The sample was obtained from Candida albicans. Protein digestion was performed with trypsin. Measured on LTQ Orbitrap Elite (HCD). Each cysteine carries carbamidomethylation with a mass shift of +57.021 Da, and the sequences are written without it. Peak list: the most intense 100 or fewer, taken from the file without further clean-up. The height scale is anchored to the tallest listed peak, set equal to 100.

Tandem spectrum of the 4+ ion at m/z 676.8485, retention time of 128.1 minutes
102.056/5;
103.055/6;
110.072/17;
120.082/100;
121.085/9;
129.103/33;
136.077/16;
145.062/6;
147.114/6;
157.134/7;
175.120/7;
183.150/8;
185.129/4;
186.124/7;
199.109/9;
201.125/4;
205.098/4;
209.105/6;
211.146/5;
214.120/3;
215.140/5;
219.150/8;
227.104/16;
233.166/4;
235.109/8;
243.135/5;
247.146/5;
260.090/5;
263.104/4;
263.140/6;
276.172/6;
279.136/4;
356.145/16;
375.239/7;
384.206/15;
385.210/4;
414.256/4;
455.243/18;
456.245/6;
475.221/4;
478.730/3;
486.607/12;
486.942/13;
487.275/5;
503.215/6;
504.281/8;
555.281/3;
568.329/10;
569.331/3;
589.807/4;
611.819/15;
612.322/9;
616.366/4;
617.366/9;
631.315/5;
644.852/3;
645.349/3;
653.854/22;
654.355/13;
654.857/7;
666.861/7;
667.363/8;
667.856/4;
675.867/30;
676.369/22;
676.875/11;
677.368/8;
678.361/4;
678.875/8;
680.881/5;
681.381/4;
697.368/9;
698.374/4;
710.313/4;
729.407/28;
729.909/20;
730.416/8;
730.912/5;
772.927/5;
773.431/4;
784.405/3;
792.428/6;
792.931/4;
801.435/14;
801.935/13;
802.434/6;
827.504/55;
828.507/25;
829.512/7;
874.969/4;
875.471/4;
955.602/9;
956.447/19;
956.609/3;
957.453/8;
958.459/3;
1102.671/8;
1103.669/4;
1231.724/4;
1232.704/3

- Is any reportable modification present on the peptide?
  No reportable modification.

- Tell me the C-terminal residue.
  The residue is arginine (R).

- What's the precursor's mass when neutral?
  2703.365 Da, found by subtracting 1.00728 from the m/z and multiplying the difference by 4.

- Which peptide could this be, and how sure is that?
  VFHAIESGDFGSPEEFKPLIESIR (confidence 0.99)

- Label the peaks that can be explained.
  102.056 imm. E | 110.072 imm. H | 120.082 imm. F | 121.085 imm. F isotope | 145.062 internal SG | 157.134 internal AI-CO | 175.120 y1 | 183.150 internal PL-CO | 185.129 internal AI | 199.109 internal PE-CO | 201.125 internal SI | 205.098 internal FG | 209.105 internal HA | 211.146 internal PL | 215.140 internal IE-CO | 219.150 a2 | 227.104 internal PE | 235.109 internal DF-CO | 243.135 internal IE | 247.146 b2 | 260.090 internal SGD | 263.104 internal DF | 276.172 internal FK | 356.145 internal PEE | 375.239 y3 | 384.206 b3 | 385.210 b3 isotope | 414.256 y7 2+ | 455.243 b4 | 456.245 b4 isotope | 478.730 b9 2+ | 486.607 y12 3+ | 486.942 y12 3+ isotope | 487.275 y12 3+ 2nd isotope | 503.215 internal PEEF | 504.281 y4 | 568.329 b5 | 569.331 b5 isotope | 616.366 y10 2+ | 617.366 y5 | 631.315 internal PEEFK | 680.881 y11 2+ | 681.381 y11 2+ isotope | 697.368 b6 | 698.374 b6 isotope | 729.407 y12 2+ | 729.909 y12 2+ isotope | 730.416 y12 2+ 2nd isotope | 730.912 y12 2+ 3rd isotope | 772.927 y13 2+ | 773.431 y13 2+ isotope | 784.405 b7 | 792.428 y14-H2O 2+ | 792.931 y14-H2O 2+ isotope | 801.435 y14 2+ | 801.935 y14 2+ isotope | 802.434 y14 2+ 2nd isotope | 827.504 y7 | 828.507 y7 isotope | 829.512 y7 2nd isotope | 874.969 y15 2+ | 875.471 y15 2+ isotope | 955.602 y8 | 956.447 b9 | 956.609 y8 isotope | 957.453 b9 isotope | 958.459 b9 2nd isotope | 1102.671 y9 | 1103.669 y9 isotope | 1231.724 y10

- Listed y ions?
  y1, y3, y4, y5, y7, y8, y9, y10, y11, y12, y13, y14 and y15.

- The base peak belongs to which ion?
  That peak, m/z 120.082, is imm. F: the immonium ion of phenylalanine.

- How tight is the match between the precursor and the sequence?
  Error +3.9 ppm vs. calculated m/z 676.8459.